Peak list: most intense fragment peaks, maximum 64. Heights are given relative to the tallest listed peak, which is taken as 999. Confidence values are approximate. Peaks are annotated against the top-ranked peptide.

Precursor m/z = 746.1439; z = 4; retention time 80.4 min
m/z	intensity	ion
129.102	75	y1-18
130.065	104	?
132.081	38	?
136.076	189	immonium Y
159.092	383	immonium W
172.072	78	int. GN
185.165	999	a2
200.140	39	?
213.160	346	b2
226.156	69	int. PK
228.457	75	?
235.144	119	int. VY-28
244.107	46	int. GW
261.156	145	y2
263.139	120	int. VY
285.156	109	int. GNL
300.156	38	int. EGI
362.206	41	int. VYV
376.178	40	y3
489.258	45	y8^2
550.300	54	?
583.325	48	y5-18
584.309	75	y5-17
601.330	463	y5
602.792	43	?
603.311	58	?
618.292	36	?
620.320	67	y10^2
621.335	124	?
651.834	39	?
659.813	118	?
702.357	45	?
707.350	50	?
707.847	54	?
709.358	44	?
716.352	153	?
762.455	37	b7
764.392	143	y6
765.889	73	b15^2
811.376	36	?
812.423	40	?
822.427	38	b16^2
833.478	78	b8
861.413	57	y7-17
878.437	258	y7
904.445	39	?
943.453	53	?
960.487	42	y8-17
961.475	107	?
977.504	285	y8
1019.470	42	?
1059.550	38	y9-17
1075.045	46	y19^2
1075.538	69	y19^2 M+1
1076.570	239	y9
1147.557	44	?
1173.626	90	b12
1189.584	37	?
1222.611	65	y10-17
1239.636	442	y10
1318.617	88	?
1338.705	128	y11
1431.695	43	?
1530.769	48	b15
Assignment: LVEGILHAPDAGWGNLVYVVNYPKDNK, probability 0.99
Modifications: none
Calculated monoisotopic mass: 2980.5447 Da
Precursor error: +0.6 ppm
Intensity explained: 78%
Taxon: Homo sapiens
Measured neutral mass: 2980.546 Da

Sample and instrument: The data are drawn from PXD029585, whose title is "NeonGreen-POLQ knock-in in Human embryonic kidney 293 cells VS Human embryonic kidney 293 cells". Material from Homo sapiens was analysed. Sample details: strain: HEK-293T; material: nuclear extract; extract: mNeonGreen-Trap immunoprecipitation. Digestion of the proteins employed trypsin. The instrument in this experiment was Orbitrap Exploris 480; ions were fragmented by HCD.